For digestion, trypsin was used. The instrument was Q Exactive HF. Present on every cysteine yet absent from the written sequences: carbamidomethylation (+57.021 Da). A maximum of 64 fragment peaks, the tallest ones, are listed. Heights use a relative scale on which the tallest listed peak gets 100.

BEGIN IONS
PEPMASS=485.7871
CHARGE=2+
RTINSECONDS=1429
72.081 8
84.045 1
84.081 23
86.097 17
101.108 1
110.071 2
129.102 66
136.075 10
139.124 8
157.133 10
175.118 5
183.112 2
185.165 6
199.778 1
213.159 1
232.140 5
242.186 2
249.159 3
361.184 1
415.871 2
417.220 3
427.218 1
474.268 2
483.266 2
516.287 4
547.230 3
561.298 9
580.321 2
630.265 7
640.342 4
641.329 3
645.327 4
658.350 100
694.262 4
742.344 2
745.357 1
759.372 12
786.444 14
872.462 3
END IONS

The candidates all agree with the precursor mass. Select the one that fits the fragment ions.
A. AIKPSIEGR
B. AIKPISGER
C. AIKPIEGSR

A; AIKPSIEGR. b and y ions with a match: 8 for A, 5 for B and 4 for C.

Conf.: almost certain, 99%
Marked peaks: {"imm(E-H2O)": 84.045, "imm(K-NH3)": 84.081, "imm(L/I)": 86.097, "imm(K)": 101.108, "a2": 157.133, "y1": 175.118, "y2": 232.140, "int IK": 242.186, "b5++": 249.159, "y3": 361.184, "int PSIE": 427.218, "y4": 474.268, "y5": 561.298, "y6-H2O": 640.342, "y6-NH3": 641.329, "y6": 658.350, "y7": 786.444}
Likely also present: VLNEVQNR (2+), giving b2 213.159, y3 417.220, y4 516.287, y5 645.327, y6 759.372, y7 872.462